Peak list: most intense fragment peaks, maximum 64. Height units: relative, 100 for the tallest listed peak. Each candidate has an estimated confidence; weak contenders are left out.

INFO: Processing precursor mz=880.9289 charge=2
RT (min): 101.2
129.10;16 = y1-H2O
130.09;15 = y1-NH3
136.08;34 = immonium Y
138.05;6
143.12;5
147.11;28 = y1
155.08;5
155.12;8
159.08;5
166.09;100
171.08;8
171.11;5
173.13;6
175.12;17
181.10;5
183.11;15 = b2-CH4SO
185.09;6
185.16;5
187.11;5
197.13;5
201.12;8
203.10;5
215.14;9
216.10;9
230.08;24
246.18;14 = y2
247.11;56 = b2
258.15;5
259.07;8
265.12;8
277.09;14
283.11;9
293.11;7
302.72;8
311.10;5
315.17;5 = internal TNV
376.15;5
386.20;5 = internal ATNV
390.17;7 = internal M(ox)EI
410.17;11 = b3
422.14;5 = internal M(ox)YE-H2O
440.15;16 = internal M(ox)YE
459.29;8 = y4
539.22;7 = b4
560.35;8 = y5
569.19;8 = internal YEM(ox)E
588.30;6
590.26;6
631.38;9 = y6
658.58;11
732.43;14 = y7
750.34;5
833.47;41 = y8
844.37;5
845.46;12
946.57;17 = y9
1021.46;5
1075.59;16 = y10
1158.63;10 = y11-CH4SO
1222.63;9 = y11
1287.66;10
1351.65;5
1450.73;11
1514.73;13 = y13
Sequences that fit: {"VM(ox)YEM(ox)EITTATNVVK": "99%"}
Modified residues: oxidation on M2 and oxidation on M5
Matched intensity: 50%
Cleavages seen: 12 of 14
Protein: Intermediate filament protein ifa-2 (mua-6, O02365)
Position in protein: 119-133
Residues the ladder does not order: V1-M2, N12-V13

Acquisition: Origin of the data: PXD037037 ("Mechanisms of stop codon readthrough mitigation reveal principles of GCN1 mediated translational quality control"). Species in the dataset: Caenorhabditis elegans and Homo sapiens. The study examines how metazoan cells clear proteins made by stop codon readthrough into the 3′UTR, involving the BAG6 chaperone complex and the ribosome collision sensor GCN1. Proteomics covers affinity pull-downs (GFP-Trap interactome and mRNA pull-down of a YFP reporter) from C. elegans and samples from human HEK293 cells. The digestion used trypsin. Data were collected with HCD fragmentation on Q Exactive HF.